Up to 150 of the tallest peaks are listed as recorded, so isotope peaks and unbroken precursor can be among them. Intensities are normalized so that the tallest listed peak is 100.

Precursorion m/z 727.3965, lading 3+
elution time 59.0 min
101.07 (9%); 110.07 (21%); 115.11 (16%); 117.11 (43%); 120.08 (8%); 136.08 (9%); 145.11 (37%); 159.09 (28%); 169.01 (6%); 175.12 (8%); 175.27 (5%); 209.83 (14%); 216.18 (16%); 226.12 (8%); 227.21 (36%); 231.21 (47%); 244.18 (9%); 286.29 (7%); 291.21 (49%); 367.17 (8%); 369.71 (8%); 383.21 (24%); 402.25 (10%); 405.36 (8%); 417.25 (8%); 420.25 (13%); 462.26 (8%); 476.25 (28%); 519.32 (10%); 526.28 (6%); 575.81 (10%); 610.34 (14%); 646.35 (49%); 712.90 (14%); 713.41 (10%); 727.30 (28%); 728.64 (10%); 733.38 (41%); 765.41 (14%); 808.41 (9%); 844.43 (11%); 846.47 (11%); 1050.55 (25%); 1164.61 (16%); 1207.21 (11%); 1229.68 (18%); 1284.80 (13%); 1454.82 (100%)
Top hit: (itraq4)-VPWTHWVVANISPEEK(itraq4)
Match confidence: 99%
Mods: an iTRAQ 4-plex tag on the N-terminus and an iTRAQ 4-plex tag on K16
Molecular formula: C97[13C]6H154N24[15N]2O26
Monoisotopic mass: 2179.1670 Da
Matched intensity: 51%
Bonds covered: 9 of 15
Measured neutral mass: 2179.168 Da
Stretches of unproven order: P2-H5, V8-N10, P13-E14
Identified fragments: imm H 110.07, reporter ion 115.11, reporter ion 117.11, whole tag 145.11, imm W 159.09, a1 216.18, b1 244.18, y1 291.21, b5 2+ 383.21, y2-H2O 402.25, y2 420.25, b6 2+ 476.25, b4-H2O 610.34, y4 646.35, y5 733.38, b5 765.41, y6 846.47, b7 1050.55, y10 1229.68

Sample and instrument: Species listed for the study: Triticum aestivum and Triticum turgidum subsp. durum. Amylase/trypsin inhibitors (ATIs) were silenced in common wheat (Bobwhite, by RNAi) and durum wheat (Svevo, by CRISPR-Cas9 editing), and controls and silenced lines were compared by several LC-MS/MS quantitation approaches. In this iTRAQ dataset each durum or common wheat repetition combined the control cultivar (two channels) and one silenced line (two channels) in a 4-plex, fractionated into 12 high-pH fractions. The sample: material: wholemeal flour (grain); extract: total extractable protein (50% 1-propanol, Tris-HCl, DTT), tryptic peptides; itraq mix: control cultivar (114, 116) and ATI-silenced line (115, 117). Proteins were subjected to digestion with trypsin. MS used: Q Exactive HF.